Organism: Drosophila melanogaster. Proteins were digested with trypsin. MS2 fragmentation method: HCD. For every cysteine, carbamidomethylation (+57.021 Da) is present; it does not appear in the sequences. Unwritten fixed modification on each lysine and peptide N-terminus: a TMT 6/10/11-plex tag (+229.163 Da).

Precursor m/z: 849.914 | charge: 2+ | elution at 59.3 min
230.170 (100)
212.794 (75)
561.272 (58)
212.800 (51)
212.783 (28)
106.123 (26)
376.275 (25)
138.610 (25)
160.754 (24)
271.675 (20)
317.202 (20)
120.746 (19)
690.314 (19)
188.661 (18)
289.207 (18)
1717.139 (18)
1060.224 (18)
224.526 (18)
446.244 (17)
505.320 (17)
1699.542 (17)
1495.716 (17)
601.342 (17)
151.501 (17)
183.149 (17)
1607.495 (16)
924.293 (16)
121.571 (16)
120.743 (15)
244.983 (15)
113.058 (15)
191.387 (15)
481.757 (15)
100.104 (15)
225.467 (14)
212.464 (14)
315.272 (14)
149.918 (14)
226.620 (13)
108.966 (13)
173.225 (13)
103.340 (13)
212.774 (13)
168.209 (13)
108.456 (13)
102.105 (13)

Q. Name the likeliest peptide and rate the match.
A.
1) SEDEQFNDEK: 0.99

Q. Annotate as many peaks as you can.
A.
376.275  y1
505.320  y2
317.202  b1
446.244  b2
561.272  b3
690.314  b4
289.207  a1
230.170  intact tag

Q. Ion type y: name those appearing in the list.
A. y1 and y2.

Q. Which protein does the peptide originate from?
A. Protein Mo25 (Mo25, P91891), residues 314 to 323.

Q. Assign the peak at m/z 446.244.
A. m/z 446.244 = b2; the first 2 residues (SE), charge 1+.